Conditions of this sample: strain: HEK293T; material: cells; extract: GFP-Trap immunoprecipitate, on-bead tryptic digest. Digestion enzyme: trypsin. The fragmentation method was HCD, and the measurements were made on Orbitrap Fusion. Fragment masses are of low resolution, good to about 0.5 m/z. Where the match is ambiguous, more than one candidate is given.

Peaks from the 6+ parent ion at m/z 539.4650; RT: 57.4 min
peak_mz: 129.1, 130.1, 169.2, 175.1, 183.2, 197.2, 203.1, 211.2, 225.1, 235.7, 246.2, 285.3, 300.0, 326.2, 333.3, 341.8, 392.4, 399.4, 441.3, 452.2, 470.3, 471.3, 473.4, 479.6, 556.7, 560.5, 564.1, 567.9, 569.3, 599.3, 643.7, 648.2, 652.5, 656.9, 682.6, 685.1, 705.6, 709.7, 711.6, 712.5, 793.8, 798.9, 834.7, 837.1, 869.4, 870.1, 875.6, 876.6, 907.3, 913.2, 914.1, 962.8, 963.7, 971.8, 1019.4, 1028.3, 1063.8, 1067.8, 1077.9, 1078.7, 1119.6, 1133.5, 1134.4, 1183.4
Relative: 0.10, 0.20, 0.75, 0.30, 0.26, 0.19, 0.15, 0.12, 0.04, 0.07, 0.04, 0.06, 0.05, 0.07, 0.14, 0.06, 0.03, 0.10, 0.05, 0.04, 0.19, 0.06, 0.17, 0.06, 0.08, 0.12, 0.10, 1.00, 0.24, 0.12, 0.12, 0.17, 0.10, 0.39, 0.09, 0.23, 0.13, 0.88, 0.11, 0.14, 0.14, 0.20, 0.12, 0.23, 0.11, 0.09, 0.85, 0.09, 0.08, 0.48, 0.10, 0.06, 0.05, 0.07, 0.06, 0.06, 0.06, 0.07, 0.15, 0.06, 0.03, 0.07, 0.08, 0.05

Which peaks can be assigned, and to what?
246.2 is y2; 333.3 is y3; 470.3 is y4; 235.7 is y4²⁺; 569.3 is y5; 285.3 is y5²⁺; 682.6 is y6; 341.8 is y6²⁺; 392.4 is y7²⁺; 834.7 is y15²⁺; 556.7 is y15³⁺; 837.1 is y23³⁺; 875.6 is y24³⁺; 913.2 is y25³⁺; 203.1 is b2; 300.0 is b3; 399.4 is b4; 129.1 is y1-H2O; 130.1 is y1-NH3; 452.2 is y4-H2O; 175.1 is a2; 471.3 is y4 13C

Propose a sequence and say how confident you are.
MAPVPLDDSNRPASLTKDRLLASTLVHSVK (very high)

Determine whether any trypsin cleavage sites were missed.
2 left uncut: after K17 and R19.

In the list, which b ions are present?
b2, b3 and b4.